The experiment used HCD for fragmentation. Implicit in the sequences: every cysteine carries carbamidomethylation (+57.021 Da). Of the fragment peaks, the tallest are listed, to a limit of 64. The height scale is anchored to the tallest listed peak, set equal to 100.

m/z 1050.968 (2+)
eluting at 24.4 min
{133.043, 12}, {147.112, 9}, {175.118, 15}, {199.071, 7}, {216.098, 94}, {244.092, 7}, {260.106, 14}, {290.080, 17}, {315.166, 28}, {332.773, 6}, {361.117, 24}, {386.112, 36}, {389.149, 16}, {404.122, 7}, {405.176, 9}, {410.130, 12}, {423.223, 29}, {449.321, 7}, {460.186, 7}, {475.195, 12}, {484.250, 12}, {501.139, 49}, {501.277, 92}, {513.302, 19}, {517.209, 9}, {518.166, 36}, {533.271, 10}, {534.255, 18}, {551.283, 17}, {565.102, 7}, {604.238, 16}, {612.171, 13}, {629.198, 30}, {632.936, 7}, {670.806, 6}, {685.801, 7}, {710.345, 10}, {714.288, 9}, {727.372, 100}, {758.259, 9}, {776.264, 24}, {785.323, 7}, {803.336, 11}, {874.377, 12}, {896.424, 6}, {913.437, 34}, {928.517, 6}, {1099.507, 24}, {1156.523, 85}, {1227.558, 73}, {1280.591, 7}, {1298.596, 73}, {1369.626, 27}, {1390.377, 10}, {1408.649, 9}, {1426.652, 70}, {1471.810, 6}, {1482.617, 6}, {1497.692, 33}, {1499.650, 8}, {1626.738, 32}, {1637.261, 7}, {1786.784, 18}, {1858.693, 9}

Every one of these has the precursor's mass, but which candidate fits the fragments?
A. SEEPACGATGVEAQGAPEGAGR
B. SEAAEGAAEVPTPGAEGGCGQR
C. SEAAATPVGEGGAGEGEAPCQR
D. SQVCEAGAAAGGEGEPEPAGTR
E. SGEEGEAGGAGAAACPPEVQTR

The answer is D.

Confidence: 99%
What each peak is:
| m/z | ion |
|---|---|
| 727.37 | y7 |
| 216.10 | b2 |
| 501.28 | y5 |
| 1156.52 | y12 |
| 1227.56 | y13 |
| 1298.60 | y14 |
| 1426.65 | y16 |
| 913.44 | y9 |
| 1497.69 | y17 |
| 1626.74 | y18 |
| 315.17 | b3 |
| 1369.63 | y15 |
| 361.12 | internal CEA |
| 1099.51 | y11 |
| 290.08 | internal CE |
| 604.24 | b5 |
| 389.15 | internal VCE |
| 175.12 | y1 |
| 260.11 | internal VC |
| 874.38 | b9 |
| 484.25 | y5-NH3 |
| 133.04 | C(cam) immonium |
| 475.20 | b4 |
| 803.34 | b8 |
| 710.35 | y7-NH3 |
| 714.29 | b7-H2O |
| 517.21 | internal QVCE |
| 1408.65 | y16-H2O |
| 460.19 | internal VCEA |
| 1280.59 | y14-H2O |
| 785.32 | b8-H2O |
| 244.09 | internal GGE |
| 199.07 | b2-NH3 |